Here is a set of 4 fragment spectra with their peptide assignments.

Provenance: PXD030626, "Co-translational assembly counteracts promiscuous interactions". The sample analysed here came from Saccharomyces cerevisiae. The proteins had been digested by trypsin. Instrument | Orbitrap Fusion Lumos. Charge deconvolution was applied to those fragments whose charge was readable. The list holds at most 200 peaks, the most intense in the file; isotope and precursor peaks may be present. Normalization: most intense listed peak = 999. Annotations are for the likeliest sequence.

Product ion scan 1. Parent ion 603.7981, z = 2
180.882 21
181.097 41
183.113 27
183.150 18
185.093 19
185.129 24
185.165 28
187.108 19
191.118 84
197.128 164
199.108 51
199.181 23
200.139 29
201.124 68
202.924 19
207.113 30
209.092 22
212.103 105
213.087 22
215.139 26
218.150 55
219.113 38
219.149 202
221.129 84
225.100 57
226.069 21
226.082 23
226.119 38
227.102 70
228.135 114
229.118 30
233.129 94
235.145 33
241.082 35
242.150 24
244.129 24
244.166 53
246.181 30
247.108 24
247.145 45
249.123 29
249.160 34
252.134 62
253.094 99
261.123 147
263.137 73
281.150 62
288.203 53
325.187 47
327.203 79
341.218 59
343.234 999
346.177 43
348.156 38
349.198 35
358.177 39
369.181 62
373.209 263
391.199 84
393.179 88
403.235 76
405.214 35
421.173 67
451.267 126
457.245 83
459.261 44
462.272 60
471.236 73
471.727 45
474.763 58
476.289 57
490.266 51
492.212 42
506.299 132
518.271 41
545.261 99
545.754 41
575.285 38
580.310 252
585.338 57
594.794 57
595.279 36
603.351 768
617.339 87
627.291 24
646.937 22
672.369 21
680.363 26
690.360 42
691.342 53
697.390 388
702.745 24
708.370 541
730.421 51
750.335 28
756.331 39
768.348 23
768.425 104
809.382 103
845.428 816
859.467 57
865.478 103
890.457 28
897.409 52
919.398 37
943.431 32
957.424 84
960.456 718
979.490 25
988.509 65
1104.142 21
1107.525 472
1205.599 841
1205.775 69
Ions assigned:
- 288.203: y2
- 451.267: y3
- 580.310: y4
- 708.370: y5
- 845.428: y6
- 960.456: y7
- 1107.525: y8
- 247.145: b2
- 627.291: b5
- 756.331: b6
- 919.398: b7
- 690.360: y5-H2O
- 691.342: y5-NH3
- 346.177: y5-NH3(2+)
- 943.431: y7-NH3
- 471.727: y7-H2O(2+)
- 545.261: y8-H2O(2+)
- 545.754: y8-NH3(2+)
- 219.149: a2
- 594.794: parent-H2O(2+)
- 421.173: int. QEY
Potential peptides:
  VFDHQEYLR | 99%
Modifications: none
Theoretical neutral mass: 1205.5829 Da
Protein's organism: Saccharomyces cerevisiae
Neutral mass: 1205.582 Da

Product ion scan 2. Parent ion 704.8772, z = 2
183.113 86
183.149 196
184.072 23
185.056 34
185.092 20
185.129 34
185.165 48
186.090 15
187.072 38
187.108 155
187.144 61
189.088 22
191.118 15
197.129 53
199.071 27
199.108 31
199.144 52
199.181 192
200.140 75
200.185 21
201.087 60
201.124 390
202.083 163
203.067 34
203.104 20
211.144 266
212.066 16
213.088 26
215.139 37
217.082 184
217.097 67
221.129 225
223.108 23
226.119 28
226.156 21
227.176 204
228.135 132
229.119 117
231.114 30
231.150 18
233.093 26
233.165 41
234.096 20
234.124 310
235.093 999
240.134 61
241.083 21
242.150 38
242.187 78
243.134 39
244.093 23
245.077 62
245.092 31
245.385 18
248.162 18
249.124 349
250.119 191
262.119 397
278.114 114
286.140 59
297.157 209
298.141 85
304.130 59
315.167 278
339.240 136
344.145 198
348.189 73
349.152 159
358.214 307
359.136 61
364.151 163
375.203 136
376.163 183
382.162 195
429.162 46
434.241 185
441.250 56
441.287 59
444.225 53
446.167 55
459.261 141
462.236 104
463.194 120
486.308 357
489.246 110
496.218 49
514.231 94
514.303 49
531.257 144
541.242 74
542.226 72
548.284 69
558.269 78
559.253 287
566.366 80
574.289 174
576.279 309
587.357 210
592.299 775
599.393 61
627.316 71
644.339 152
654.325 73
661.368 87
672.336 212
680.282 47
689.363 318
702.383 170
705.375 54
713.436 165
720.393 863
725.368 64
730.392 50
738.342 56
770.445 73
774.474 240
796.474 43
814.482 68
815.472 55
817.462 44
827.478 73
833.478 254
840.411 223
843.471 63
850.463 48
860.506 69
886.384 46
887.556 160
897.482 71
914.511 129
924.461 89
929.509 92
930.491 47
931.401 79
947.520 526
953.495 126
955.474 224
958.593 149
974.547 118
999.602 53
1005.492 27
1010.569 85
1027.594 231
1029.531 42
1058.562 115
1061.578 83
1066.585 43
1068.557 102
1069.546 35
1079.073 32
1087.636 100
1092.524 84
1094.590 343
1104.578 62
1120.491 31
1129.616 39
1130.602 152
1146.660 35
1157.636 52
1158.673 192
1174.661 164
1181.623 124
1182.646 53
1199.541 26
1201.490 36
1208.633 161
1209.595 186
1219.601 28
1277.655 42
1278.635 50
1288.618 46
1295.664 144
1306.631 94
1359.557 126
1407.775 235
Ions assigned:
- 235.093: y2
- 382.162: y3
- 592.299: y5
- 720.393: y6
- 833.478: y7
- 947.520: y8
- 1094.590: y9
- 1208.633: y10
- 1295.664: y11
- 201.124: b2
- 315.167: b3
- 462.236: b4
- 576.279: b5
- 689.363: b6
- 817.462: b7
- 914.511: b8
- 1027.594: b9
- 514.303: b9(2+)
- 1174.661: b10
- 217.082: y2-H2O
- 364.151: y3-H2O
- 574.289: y5-H2O
- 702.383: y6-H2O
- 815.472: y7-H2O
- 929.509: y8-H2O
- 930.491: y8-NH3
- 1277.655: y11-H2O
- 1278.635: y11-NH3
- 183.113: b2-H2O
- 297.157: b3-H2O
- 298.141: b3-NH3
- 444.225: b4-H2O
- 558.269: b5-H2O
- 559.253: b5-NH3
- 672.336: b6-NH3
- 897.482: b8-NH3
- 1010.569: b9-NH3
- 1157.636: b10-NH3
- 434.241: a4
- 548.284: a5
- 661.368: a6
- 999.602: a9
- 183.149: int. PI-CO
- 184.072: int. SN-H2O
- 200.140: int. NI-CO
- 202.083: int. SN
- 211.144: int. PI
- 221.129: int. FT-CO
- 226.156: int. KP
- 228.135: int. NI
- 231.114: int. FT-H2O
- 234.124: int. NF-CO
- 242.187: int. IK
- 249.124: int. FT
- 262.119: int. NF
- 339.240: int. IKP
- 349.152: int. SNF
- 358.214: int. PIF
- 375.203: int. FNI
- 376.163: int. NFN
- 459.261: int. PIFT
- 463.194: int. SNFN
- 486.308: int. KPIF
- 489.246: int. NFNI
Potential peptides:
  LSNFNIKPIFTD | 99%
Modifications: none
Theoretical neutral mass: 1407.7398 Da
Protein's organism: Saccharomyces cerevisiae
Neutral mass: 1407.740 Da

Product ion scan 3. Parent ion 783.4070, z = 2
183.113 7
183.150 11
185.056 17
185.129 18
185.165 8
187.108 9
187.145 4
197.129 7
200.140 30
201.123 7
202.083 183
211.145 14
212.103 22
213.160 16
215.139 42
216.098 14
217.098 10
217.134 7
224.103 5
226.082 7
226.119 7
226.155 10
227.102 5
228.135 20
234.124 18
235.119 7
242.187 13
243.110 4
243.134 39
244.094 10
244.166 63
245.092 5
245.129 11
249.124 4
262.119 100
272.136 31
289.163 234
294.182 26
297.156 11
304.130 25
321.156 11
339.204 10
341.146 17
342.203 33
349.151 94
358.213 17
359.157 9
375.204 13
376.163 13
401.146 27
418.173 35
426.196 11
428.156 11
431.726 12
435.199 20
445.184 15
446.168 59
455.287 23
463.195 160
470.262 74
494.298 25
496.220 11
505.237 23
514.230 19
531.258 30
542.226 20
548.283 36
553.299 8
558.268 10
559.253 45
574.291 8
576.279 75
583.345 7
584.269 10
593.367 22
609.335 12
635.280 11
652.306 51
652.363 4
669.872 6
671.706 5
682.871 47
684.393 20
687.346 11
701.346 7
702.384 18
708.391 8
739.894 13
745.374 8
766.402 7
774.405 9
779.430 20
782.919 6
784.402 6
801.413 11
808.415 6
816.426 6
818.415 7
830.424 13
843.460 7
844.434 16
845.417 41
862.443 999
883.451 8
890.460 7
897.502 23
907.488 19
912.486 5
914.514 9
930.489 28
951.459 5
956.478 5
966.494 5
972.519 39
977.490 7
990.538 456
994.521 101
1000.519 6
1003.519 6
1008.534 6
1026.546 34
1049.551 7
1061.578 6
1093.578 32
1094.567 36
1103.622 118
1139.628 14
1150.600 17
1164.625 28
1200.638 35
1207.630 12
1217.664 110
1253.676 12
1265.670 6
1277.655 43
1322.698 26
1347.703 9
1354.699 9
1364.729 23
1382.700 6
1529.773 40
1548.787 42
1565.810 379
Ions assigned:
- 289.163: y2
- 505.237: y4
- 652.306: y5
- 862.443: y7
- 431.726: y7(2+)
- 990.538: y8
- 1103.622: y9
- 1217.664: y10
- 609.335: y10(2+)
- 1364.729: y11
- 682.871: y11(2+)
- 739.894: y12(2+)
- 202.083: b2
- 349.151: b3
- 463.195: b4
- 576.279: b5
- 914.514: b8
- 1061.578: b9
- 1277.655: b11
- 272.136: y2-NH3
- 635.280: y5-NH3
- 844.434: y7-H2O
- 845.417: y7-NH3
- 1200.638: y10-NH3
- 1347.703: y11-NH3
- 185.056: b2-NH3
- 445.184: b4-H2O
- 446.168: b4-NH3
- 558.268: b5-H2O
- 559.253: b5-NH3
- 687.346: b6-NH3
- 321.156: a3
- 435.199: a4
- 548.283: a5
- 774.405: parent-H2O(2+)
- 1565.810: parent
- 183.150: int. PI-CO
- 200.140: int. NI-CO
- 211.145: int. PI
- 226.155: int. KP
- 228.135: int. NI
- 234.124: int. NF-CO
- 242.187: int. IK
- 249.124: int. FT
- 262.119: int. NF
- 358.213: int. PIF
- 375.204: int. FNI
- 376.163: int. NFN
- 574.291: int. PIFTD
Potential peptides:
  SNFNIKPIFTDNR | 99%
Modifications: none
Theoretical neutral mass: 1564.7998 Da
Protein's organism: Saccharomyces cerevisiae
Neutral mass: 1564.799 Da

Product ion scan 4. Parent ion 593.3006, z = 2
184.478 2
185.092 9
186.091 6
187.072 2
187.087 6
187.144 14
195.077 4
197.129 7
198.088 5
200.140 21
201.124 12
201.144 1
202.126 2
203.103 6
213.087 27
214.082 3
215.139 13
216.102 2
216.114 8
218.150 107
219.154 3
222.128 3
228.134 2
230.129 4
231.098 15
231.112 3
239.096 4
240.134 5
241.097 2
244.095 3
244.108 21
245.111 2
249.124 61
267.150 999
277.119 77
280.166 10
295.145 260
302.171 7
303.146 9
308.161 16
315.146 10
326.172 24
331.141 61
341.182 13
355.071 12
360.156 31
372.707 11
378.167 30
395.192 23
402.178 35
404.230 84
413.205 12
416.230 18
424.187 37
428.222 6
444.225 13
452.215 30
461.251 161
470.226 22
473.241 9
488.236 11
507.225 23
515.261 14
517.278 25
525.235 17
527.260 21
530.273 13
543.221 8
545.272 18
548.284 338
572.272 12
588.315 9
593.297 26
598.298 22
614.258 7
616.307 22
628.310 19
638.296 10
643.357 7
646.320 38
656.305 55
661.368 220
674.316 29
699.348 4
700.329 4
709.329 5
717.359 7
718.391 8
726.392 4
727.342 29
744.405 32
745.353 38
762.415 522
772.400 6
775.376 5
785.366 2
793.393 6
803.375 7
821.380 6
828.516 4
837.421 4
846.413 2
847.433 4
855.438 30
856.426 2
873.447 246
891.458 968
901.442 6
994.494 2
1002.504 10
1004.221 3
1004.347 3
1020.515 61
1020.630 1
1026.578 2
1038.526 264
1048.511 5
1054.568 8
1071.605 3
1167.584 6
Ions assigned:
- 218.150: y2
- 404.230: y3
- 461.251: y4
- 548.284: y5
- 661.368: y6
- 762.415: y7
- 891.458: y8
- 1038.526: y9
- 295.145: b2
- 424.187: b3
- 525.235: b4
- 200.140: y2-H2O
- 201.124: y2-NH3
- 444.225: y4-NH3
- 530.273: y5-H2O
- 643.357: y6-H2O
- 744.405: y7-H2O
- 372.707: y7-H2O(2+)
- 873.447: y8-H2O
- 1020.515: y9-H2O
- 507.225: b4-H2O
- 267.150: a2
- 593.297: parent(2+)
- 187.144: int. TL-CO
- 197.129: int. TL-H2O
- 203.103: int. ET-CO
- 213.087: int. ET-H2O
- 215.139: int. TL
- 216.114: int. GW-CO
- 231.098: int. ET
- 244.108: int. GW
- 249.124: int. FE-CO
- 277.119: int. FE
- 302.171: int. TLS
- 315.146: int. GWA
- 331.141: int. SGW
- 360.156: int. FET-H2O
- 378.167: int. FET
- 402.178: int. SGWA
- 201.144: y2-H2O isotope
- 202.126: y2-NH3 isotope
- 219.154: y2 isotope
- 245.111: int. GW isotope
Potential peptides:
  FFETLSGWAK | 99%
Modifications: none
Theoretical neutral mass: 1184.5866 Da
Neutral mass: 1184.587 Da